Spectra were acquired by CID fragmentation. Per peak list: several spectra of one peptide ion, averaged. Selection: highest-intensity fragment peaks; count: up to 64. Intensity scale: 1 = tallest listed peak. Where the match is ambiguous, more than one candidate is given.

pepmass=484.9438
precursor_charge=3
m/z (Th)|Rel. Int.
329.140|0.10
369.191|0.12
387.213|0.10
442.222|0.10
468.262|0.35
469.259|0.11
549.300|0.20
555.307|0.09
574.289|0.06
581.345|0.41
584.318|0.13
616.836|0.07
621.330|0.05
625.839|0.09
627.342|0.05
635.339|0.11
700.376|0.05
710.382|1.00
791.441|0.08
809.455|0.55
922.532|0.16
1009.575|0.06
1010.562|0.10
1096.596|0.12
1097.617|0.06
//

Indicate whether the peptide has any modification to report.
Negative.

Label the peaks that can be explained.
y3	369.191
y4	468.262
y5	581.345
y6	710.382
y7	809.455
y8	922.532
y9	1009.575
y10	1096.596
y11^2+	584.318
y7-H2O	791.441
y12-H2O^2+	625.839
internal-SSLV	387.213
y4 iso1	469.259
y10 iso1	1097.617

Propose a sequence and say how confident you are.
ALTASSLVELVHGR
Confidence: 99%
Other contenders: none found

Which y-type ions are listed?
y3, y4, y5, y6, y7, y8, y9, y10 and y11.